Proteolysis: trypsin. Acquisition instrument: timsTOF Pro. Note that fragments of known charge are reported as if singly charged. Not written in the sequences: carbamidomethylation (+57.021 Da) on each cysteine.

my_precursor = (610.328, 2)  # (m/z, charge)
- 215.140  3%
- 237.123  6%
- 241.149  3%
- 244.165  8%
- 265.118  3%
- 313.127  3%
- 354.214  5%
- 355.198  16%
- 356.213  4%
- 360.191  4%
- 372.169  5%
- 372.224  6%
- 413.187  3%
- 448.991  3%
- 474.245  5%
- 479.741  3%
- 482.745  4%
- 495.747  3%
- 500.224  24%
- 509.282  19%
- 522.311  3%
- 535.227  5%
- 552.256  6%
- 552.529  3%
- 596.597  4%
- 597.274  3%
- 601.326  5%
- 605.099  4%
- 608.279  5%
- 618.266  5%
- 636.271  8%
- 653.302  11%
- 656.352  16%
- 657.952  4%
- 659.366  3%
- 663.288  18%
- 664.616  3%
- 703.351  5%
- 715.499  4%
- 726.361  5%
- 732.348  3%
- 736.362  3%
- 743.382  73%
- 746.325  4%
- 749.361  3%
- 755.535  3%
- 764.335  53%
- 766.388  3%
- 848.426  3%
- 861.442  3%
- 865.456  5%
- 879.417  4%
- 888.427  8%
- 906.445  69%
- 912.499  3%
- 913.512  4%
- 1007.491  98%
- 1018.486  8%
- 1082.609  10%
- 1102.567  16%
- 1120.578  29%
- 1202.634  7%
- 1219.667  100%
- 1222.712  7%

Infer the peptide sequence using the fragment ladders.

Precursor: m/z 610.328; charge: 2+; neutral mass: 1218.641 Da.

The y series goes from the C-terminus, and its starting value is water plus a proton (19.018):
y2 244.165: +225.147 = tentatively K + P, order unknown
y3 372.224: +128.059 = Q
y4 509.282: +137.058 = H
y5 656.352: +147.070 = F
y6 743.382: +87.030 = S
y7 906.445: +163.063 = Y
y8 1007.491: +101.046 = T
y9 1120.578: +113.087 = L/I
Last y ion to MH+: 99.07 = V

From these steps alone: VLTYSFHQ[225.147]. I and L are not distinguished.

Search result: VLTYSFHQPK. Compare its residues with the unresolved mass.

PK accounts for the 225.147 gap (calc. 225.148).
Its calculated mass is 1218.640 Da, and the precursor gives 1218.641.

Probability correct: 0.99
Interpreted peaks: 244.17 y2 | 372.22 y3 | 509.28 y4 | 656.35 y5 | 743.38 y6 | 906.45 y7 | 1007.49 y8 | 1120.58 y9 | 848.43 b7 | 354.21 y3-H2O | 355.20 y3-NH3 | 726.36 y6-NH3 | 888.43 y7-H2O | 1102.57 y9-H2O | 479.74 b8-H2O++ | 601.33 prec-H2O++ | 215.14 internal LT | 237.12 internal TY-CO | 265.12 internal TY | 372.17 internal SFH | 500.22 internal SFHQ | 535.23 internal YSFH